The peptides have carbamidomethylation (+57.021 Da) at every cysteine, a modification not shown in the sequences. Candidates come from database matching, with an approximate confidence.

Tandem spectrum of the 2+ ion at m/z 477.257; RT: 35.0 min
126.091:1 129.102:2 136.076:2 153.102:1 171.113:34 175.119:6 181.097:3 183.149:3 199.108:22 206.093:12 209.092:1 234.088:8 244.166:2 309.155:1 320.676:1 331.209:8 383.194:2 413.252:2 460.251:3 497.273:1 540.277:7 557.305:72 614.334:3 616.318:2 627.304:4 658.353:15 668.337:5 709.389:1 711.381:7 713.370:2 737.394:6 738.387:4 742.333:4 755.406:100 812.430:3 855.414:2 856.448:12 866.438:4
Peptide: PTPTPEGVR (99%)
Chemical formula: C41H68N12O14 | Theoretical neutral mass: 952.4978 Da | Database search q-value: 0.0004 | Protein: Uncharacterized protein (g.33526, A0A1B6EZ02) | Location: 221-229 | Precursor neutral mass: 952.499 Da
Marked peaks:
y7+ 755.41
y5+ 557.31
a2+ 171.11
b2+ 199.11
y6+ 658.35
y8+ 856.45
y3+ 331.21
y5-NH3+ 540.28
y1+ 175.12
y7-H2O+ 737.39
y4+ 460.25
b2-H2O+ 181.10
internal PEGV 383.19
y6-H2O++ 320.68

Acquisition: Sample conditions: organism: Cuerna striata; material: spermatostyles (pooled from several males); extract: SDS-PAGE gel slice, in-gel tryptic digest; fraction: gel slice 2. Digest: trypsin. These spectra were measured on Orbitrap Fusion Lumos.